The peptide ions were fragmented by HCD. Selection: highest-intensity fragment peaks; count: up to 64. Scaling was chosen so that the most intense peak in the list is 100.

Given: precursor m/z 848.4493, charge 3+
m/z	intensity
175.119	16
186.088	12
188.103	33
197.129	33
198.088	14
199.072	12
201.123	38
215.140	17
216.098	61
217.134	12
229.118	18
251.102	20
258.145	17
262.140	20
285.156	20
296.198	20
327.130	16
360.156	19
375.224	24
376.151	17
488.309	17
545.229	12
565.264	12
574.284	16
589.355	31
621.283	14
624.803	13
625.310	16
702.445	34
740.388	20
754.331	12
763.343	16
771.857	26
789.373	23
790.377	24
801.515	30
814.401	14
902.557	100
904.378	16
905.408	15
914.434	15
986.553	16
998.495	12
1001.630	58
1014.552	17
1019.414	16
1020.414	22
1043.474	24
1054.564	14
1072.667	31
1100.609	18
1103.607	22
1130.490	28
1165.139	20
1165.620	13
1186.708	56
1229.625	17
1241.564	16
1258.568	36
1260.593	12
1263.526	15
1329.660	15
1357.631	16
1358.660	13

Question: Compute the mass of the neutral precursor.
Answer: 2542.326 Da. Working: subtract the proton mass 1.00728 from the m/z, then multiply by 3.

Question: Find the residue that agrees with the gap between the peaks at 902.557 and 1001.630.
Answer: Gap of 99.073 observed, consistent with residue mass 99.068 for valine (V).

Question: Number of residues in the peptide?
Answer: The peptide has 23 residues.

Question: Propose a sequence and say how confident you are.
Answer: NTEEAIRDNSQVNAVTVLTLLDK (very high, 99%)

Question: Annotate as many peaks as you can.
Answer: y2 +DK at 262.140, y3 +L at 375.224, y4 +L at 488.309, y5 +T at 589.355, y6 +L at 702.445, y7 +V at 801.515, y8 +T at 902.557, y9 +V at 1001.630, y10 +A at 1072.667, y11 +N at 1186.708, b2 +NT at 216.098, b5 +EEA at 545.229, b7 +IR at 814.401, b9 +DN at 1043.474, b10 +S at 1130.490, b11 +Q at 1258.568, b12 +V at 1357.631, b14++ +NA at 771.857, b2-H2O at 198.088, b2-NH3 at 199.072, b3-H2O at 327.130, b11-NH3 at 1241.564, b11-NH3++ at 621.283, b14-NH3++ at 763.343, a2 at 188.103, internal NA at 186.088, internal LT-H2O at 197.129, internal VT at 201.123, internal LT at 215.140, internal LD at 229.118, internal VNA at 285.156

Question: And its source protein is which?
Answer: Caveolae-associated protein 2 (CAVIN2, O95810), residues 42 to 64.

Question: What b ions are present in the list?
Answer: b2, b5, b7, b9, b10, b11, b12 and b14.